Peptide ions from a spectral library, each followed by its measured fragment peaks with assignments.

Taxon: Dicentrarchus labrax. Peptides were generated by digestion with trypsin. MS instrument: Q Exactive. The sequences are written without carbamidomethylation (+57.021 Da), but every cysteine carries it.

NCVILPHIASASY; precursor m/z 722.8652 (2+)
101.071 | 4
102.055 | 4
110.072 | 21 "imm. H"
115.050 | 9
120.081 | 38
129.102 | 33
130.086 | 8
132.077 | 72
133.043 | 7 "imm. C(cam)"
136.076 | 27 "imm. Y"
143.118 | 5
147.113 | 15
158.092 | 7
159.077 | 10
165.055 | 11
171.113 | 4
173.129 | 4
175.119 | 4
182.081 | 25 "y1"
184.072 | 4
185.165 | 4
197.128 | 4
201.086 | 3
207.124 | 5
213.160 | 5
215.139 | 9
223.108 | 6
223.155 | 8
224.103 | 7
230.059 | 5
232.111 | 12
235.119 | 43
238.119 | 4
240.134 | 5
244.166 | 6
247.086 | 13 "a2"
251.102 | 4 "y2-H2O"
251.150 | 9
255.145 | 4
258.054 | 13 "b2-NH3"
260.106 | 6
262.118 | 5
265.130 | 11
266.113 | 12
269.113 | 23 "y2"
275.081 | 100 "b2"
283.140 | 40
300.155 | 4
310.176 | 9
316.114 | 6
329.127 | 4
342.129 | 3
348.203 | 25 "LPH internal"
350.182 | 10
357.122 | 11 "b3-NH3"
373.190 | 4 "CVI internal"
374.149 | 71 "b3"
419.240 | 16 "PHIA internal"
423.260 | 11
461.287 | 14 "ILPH internal"
487.233 | 12 "b4"
488.262 | 5
506.272 | 7 "PHIAS internal"
522.328 | 4
532.326 | 10
549.314 | 5
559.298 | 15
574.371 | 5
577.308 | 12 "PHIASA internal"
601.346 | 4
611.303 | 4 "y6"
645.406 | 5
646.330 | 8
664.343 | 12
672.383 | 4
673.440 | 6
683.408 | 4
690.392 | 7
714.429 | 4
744.472 | 5
748.361 | 11 "y7"
759.414 | 4
777.423 | 4
785.465 | 4
792.372 | 3
797.450 | 12
803.477 | 4
827.402 | 7 "y8-H2O"
837.433 | 5
845.414 | 42 "y8"
884.537 | 4
890.510 | 4
938.479 | 8
940.486 | 4 "y9-H2O"
944.521 | 4
958.501 | 15 "y9"
1039.525 | 5
1071.587 | 15 "y10"
1111.567 | 4
1170.642 | 8 "y11"
Posterior probability: 0.99

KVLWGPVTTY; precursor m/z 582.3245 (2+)
84.045 | 9
84.081 | 62 "imm. K-NH3"
86.097 | 100 "imm. L/I"
88.040 | 8
91.055 | 4
101.071 | 8
110.072 | 12
112.087 | 4
119.049 | 4
120.081 | 49
123.044 | 6
127.087 | 7
129.102 | 54
130.065 | 7
130.086 | 11
132.081 | 11
133.061 | 8
136.076 | 55 "imm. Y"
141.102 | 8
143.118 | 27
147.113 | 8
155.082 | 9
157.097 | 5
157.134 | 9
158.092 | 4
159.092 | 89 "imm. W"
165.055 | 35
169.134 | 17
170.060 | 16
171.113 | 32
173.128 | 5
175.108 | 17
175.119 | 27
182.081 | 81 "y1"
183.149 | 14
185.092 | 9
185.129 | 5
185.165 | 4
187.087 | 5
197.129 | 12
197.165 | 14
199.180 | 6
201.123 | 45
203.103 | 29
210.160 | 5 "b2-H2O"
215.139 | 4
217.134 | 4
226.155 | 7
228.171 | 7 "b2"
229.118 | 4
237.123 | 7
242.150 | 32
244.093 | 12
244.166 | 6
254.150 | 8 "GPV internal"
265.118 | 9 "y2-H2O"
270.160 | 9
280.165 | 9 "PVT-H2O internal"
283.129 | 47 "y2"
298.176 | 6 "PVT internal"
300.170 | 10
322.140 | 7
323.244 | 7 "b3-H2O"
327.239 | 5
337.186 | 11
341.255 | 14 "b3"
348.155 | 19
355.197 | 8 "GPVT internal"
355.233 | 5
366.166 | 4 "y3-H2O"
384.176 | 6 "y3"
412.235 | 11
438.235 | 7
440.228 | 7 "WGPV internal"
474.267 | 8
499.337 | 9 "a4"
516.330 | 4
523.268 | 4
527.334 | 17 "b4"
546.262 | 6
553.314 | 10
584.356 | 29 "b5"
594.335 | 4
601.296 | 5
662.367 | 9
664.351 | 32
664.853 | 38
693.331 | 16
694.333 | 28
733.404 | 10
752.482 | 9 "a7"
757.392 | 4
757.892 | 12
780.476 | 16 "b7"
806.414 | 10
807.417 | 20
847.427 | 6
863.515 | 12 "b8-H2O"
881.522 | 7 "b8"
920.493 | 7
Posterior probability: 0.99

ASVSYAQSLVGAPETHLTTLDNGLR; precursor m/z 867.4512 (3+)
183.077 | 4
185.165 | 5
187.108 | 12 "SV internal"
197.128 | 4
200.103 | 9 "AQ internal"
201.124 | 8 "SL internal"
207.113 | 5 "YA-CO internal"
216.098 | 5 "QS internal"
223.108 | 18 "SY-CO internal"
227.103 | 11 "PE internal"
231.061 | 8
235.108 | 8 "YA internal"
239.113 | 5 "TH internal"
240.135 | 29 "b3-H2O"
244.165 | 10
251.102 | 18 "SY internal"
251.150 | 4 "HL internal"
256.129 | 9 "SVS-H2O internal"
258.145 | 6 "b3"
269.124 | 6 "AQS-H2O internal"
270.181 | 4 "LVG internal"
274.140 | 5 "SVS internal"
277.119 | 6
282.182 | 4
287.136 | 7 "AQS internal"
299.171 | 4
304.129 | 8 "SYA-H2O internal"
311.171 | 8 "QSL-H2O internal"
322.140 | 13 "SYA internal"
327.166 | 24 "b4-H2O"
328.150 | 7 "PET internal"
329.182 | 9 "QSL internal"
332.161 | 5
339.202 | 5
345.177 | 14 "b4"
345.224 | 6 "y3"
356.123 | 5
360.103 | 8
363.167 | 7 "YAQ internal"
373.151 | 10
376.187 | 7
382.208 | 7
383.230 | 5
391.162 | 9
393.176 | 5
400.255 | 4
401.182 | 6
410.240 | 6
419.193 | 9
428.251 | 5 "QSLV internal"
444.188 | 10
450.199 | 8 "SYAQ internal"
459.268 | 60 "y4"
465.212 | 5 "PETH internal"
468.245 | 6
472.220 | 13
480.246 | 6 "a5"
490.230 | 23 "b5-H2O"
508.244 | 6 "b5"
543.257 | 5
550.299 | 4
561.268 | 8 "b6-H2O"
570.313 | 6 "y10++"
574.294 | 14 "y5"
578.295 | 10 "PETHL internal"
579.280 | 4 "b6"
614.294 | 4
620.837 | 11 "y11++"
640.333 | 9
679.339 | 4 "PETHLT internal"
687.378 | 11 "y6"
706.351 | 6
733.884 | 45 "y13++"
769.399 | 9 "y14++"
788.427 | 20 "y7"
797.913 | 29 "y15++"
805.420 | 4
847.446 | 32 "y16++"
889.474 | 66 "y8"
903.991 | 10 "y17++"
947.509 | 18 "y18++"
1002.559 | 45 "y9"
1003.024 | 9 "y19-NH3++"
1011.532 | 5 "y19++"
1047.056 | 14 "y20++"
1062.492 | 5
1128.581 | 5
1136.557 | 4
1139.620 | 25 "y10"
1172.605 | 7
1240.665 | 19 "y11"
1276.593 | 5
1369.709 | 7 "y12"
1435.742 | 4
1449.743 | 8 "y13-NH3"
1466.760 | 100 "y13"
1489.657 | 8
1537.802 | 8 "y14"
1594.819 | 49 "y15"
1693.884 | 13 "y16"
Posterior probability: 0.99